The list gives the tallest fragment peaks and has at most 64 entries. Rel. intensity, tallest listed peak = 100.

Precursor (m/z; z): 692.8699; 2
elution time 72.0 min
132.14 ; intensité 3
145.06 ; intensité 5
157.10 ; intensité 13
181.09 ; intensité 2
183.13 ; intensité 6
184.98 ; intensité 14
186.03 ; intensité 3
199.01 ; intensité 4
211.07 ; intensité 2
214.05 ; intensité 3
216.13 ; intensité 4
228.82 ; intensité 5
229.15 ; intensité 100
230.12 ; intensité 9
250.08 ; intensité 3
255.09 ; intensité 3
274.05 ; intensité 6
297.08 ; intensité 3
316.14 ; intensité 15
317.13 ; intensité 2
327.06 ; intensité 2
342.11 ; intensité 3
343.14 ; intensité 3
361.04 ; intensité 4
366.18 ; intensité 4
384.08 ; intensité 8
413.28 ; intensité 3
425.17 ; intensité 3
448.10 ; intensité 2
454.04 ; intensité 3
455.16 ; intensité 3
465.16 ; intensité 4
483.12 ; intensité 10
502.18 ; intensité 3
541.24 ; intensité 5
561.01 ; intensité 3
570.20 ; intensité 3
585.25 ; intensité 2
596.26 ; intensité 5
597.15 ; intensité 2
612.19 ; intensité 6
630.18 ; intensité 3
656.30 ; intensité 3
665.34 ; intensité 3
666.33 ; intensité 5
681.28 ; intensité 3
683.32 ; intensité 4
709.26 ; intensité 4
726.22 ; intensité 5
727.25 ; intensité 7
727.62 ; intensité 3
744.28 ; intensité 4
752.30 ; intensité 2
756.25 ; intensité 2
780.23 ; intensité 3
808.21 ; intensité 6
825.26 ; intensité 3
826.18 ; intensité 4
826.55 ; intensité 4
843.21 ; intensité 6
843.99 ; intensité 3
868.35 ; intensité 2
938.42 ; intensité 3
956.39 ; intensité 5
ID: SGESPTANVLLSPL, confident
Modifications: none | Molecular formula: C60H101N15O22 | Calculated mass: 1383.7246 Da | Error: +0.5 ppm | Explained intensity: 49% | Precursor neutral mass: 1383.725 Da | Peptide ends: one end was not made by the enzyme | Order not fixed by the main ion series: S1-G2, P5-T6, V9-L10
Peak annotations:
132.14 ; intensité 3 "y1"
145.06 ; intensité 5 "b2"
157.10 ; intensité 13 "?"
181.09 ; intensité 2 "?"
183.13 ; intensité 6 "?"
184.98 ; intensité 14 "?"
186.03 ; intensité 3 "?"
199.01 ; intensité 4 "?"
211.07 ; intensité 2 "y2-H2O"
214.05 ; intensité 3 "?"
216.13 ; intensité 4 "?"
228.82 ; intensité 5 "?"
229.15 ; intensité 100 "y2"
230.12 ; intensité 9 "?"
250.08 ; intensité 3 "?"
255.09 ; intensité 3 "?"
274.05 ; intensité 6 "b3"
297.08 ; intensité 3 "?"
316.14 ; intensité 15 "y3"
317.13 ; intensité 2 "?"
327.06 ; intensité 2 "?"
342.11 ; intensité 3 "?"
343.14 ; intensité 3 "b4-H2O"
361.04 ; intensité 4 "b4"
366.18 ; intensité 4 "?"
384.08 ; intensité 8 "?"
413.28 ; intensité 3 "?"
425.17 ; intensité 3 "?"
448.10 ; intensité 2 "?"
454.04 ; intensité 3 "?"
455.16 ; intensité 3 "?"
465.16 ; intensité 4 "?"
483.12 ; intensité 10 "?"
502.18 ; intensité 3 "?"
541.24 ; intensité 5 "b6-H2O"
561.01 ; intensité 3 "?"
570.20 ; intensité 3 "?"
585.25 ; intensité 2 "?"
596.26 ; intensité 5 "?"
597.15 ; intensité 2 "?"
612.19 ; intensité 6 "b7-H2O"
630.18 ; intensité 3 "b7"
656.30 ; intensité 3 "?"
665.34 ; intensité 3 "?"
666.33 ; intensité 5 "?"
681.28 ; intensité 3 "?"
683.32 ; intensité 4 "?"
709.26 ; intensité 4 "?"
726.22 ; intensité 5 "b8-H2O"
727.25 ; intensité 7 "b8-NH3"
727.62 ; intensité 3 "?"
744.28 ; intensité 4 "b8"
752.30 ; intensité 2 "?"
756.25 ; intensité 2 "?"
780.23 ; intensité 3 "?"
808.21 ; intensité 6 "?"
825.26 ; intensité 3 "b9-H2O"
826.18 ; intensité 4 "?"
826.55 ; intensité 4 "y8"
843.21 ; intensité 6 "?"
843.99 ; intensité 3 "?"
868.35 ; intensité 2 "?"
938.42 ; intensité 3 "b10-H2O"
956.39 ; intensité 5 "b10"

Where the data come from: The proteins were cleaved with trypsin. The fragments were produced by HCD. MS2 resolution: low (0.5 m/z tolerance).